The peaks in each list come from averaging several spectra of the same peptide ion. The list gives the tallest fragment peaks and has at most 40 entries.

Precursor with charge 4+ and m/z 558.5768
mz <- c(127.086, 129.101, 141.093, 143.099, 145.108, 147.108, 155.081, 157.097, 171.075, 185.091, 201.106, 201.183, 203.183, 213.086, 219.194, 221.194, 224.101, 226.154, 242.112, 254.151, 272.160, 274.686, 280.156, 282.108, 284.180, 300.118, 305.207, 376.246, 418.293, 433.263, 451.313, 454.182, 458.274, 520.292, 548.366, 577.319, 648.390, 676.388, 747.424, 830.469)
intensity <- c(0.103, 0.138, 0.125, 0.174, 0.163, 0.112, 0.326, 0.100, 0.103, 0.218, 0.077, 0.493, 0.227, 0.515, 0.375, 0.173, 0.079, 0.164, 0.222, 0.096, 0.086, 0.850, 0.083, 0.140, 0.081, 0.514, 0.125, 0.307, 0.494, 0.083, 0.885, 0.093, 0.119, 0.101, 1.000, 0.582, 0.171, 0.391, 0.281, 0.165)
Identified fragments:
mz,ion
127.086,int(PG-28)
129.101,int(GV-28)
155.081,int(PG)
157.097,int(GV)
185.091,int(SP)
213.086,int(PD)
224.101,int(SPG-18)
242.112,int(SPG)
254.151,int(PGV)
272.160,int(VAT)
274.686,y2(2+)
282.108,int(PDS-18)
300.118,int(PDS)
305.207,intact tag
376.246,b1
433.263,b2
451.313,y1
454.182,int(PDSPG)
520.292,b3
548.366,y2
577.319,b4
648.390,a5
676.388,b5
747.424,b6
Putative peptide: [+304.2054]-AGSGVATLGLPDSPGVPK[+304.2054]
Estimated confidence: strong
Modifications: an iTRAQ 8-plex tag on the N-terminus and an iTRAQ 8-plex tag on K18 | Molecular formula: C85[13C]14H167N25[15N]2O30 | Explained intensity: 70%

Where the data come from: This one is from Arabidopsis thaliana. Precursors were fragmented using HCD.